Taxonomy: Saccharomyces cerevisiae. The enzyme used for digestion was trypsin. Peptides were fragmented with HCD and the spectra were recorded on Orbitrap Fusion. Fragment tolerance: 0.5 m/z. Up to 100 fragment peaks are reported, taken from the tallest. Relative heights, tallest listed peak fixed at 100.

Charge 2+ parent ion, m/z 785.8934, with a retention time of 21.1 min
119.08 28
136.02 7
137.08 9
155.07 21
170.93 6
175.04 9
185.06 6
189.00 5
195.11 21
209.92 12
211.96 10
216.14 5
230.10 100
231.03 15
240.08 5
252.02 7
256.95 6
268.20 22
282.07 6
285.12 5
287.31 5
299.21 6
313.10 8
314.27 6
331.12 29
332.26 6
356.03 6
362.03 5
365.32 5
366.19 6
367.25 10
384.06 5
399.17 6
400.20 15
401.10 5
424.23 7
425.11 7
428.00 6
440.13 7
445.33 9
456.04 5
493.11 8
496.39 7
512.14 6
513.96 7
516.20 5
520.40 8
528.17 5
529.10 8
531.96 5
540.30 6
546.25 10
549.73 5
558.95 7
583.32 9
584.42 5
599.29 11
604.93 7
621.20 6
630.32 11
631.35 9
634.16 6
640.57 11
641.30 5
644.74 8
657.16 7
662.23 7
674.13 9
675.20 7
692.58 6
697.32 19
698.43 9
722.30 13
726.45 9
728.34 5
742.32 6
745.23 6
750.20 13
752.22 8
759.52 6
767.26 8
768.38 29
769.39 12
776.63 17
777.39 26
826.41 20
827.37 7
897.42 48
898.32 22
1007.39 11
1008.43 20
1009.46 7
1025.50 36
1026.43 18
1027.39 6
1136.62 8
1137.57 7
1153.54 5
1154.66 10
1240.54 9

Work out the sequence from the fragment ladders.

Precursor m/z = 785.8934, charge = 2+, neutral mass = 1569.772 Da.

Beginning at water plus a proton (19.018), read the y ions from the C-terminus:
y? 155.07: +136.05 = residues not identified by this step
y? 268.20: +113.13 = L/I
y? 367.25: +99.05 = V
y? 496.39: +129.14 = E
y? 583.32: +86.93 = S
y? 697.32: +114.00 = N
y? 826.41: +129.09 = E
y? 897.42: +71.01 = A
y? 1025.50: +128.08 = K/Q
y? 1153.54: +128.04 = K/Q
y? 1240.54: +87.00 = S
MH+ - last y ion: 330.24 = residues not identified by this step

The b ladder begins at 1.007 (a proton) and is read from the N-terminus:
b2 230.10: +229.09 = tentatively D + N, or K/Q + T, order unknown
b3 331.12: +101.02 = T
b5 546.25: +215.13 = tentatively K/Q + S, or N + T, order unknown
b6 674.13: +127.88 = K/Q
b7 745.23: +71.10 = A

What the steps support is (229.09 Da)TS(K/Q)(K/Q)AENSEVL(136.05 Da); they leave the rest open. Leu and Ile weigh the same, so both are written L.

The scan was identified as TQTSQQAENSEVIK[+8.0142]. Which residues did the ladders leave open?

TQ weighs 229.106, for the gap of 229.09.
K[+8.0142] weighs 136.109, for the gap of 136.05.
Whole peptide: calculated 1569.773 Da, measured 1569.772.

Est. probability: 99%
Peak labels: 155.07 is y1 | 268.20 is y2 | 367.25 is y3 | 496.39 is y4 | 583.32 is y5 | 697.32 is y6 | 826.41 is y7 | 897.42 is y8 | 1025.50 is y9 | 1153.54 is y10 | 1240.54 is y11 | 230.10 is b2 | 331.12 is b3 | 546.25 is b5 | 674.13 is b6 | 745.23 is b7 | 137.08 is y1-H2O | 1008.43 is y9-NH3 | 1136.62 is y10-NH3 | 726.45 is y13-H2O++ | 313.10 is b3-H2O | 400.20 is b4-H2O | 528.17 is b5-H2O | 529.10 is b5-NH3 | 657.16 is b6-NH3 | 728.34 is b7-NH3 | 698.43 is y6 13C | 827.37 is y7 13C | 898.32 is y8 13C | 1009.46 is y9-NH3 13C | 1026.43 is y9 13C | 1137.57 is y10-NH3 13C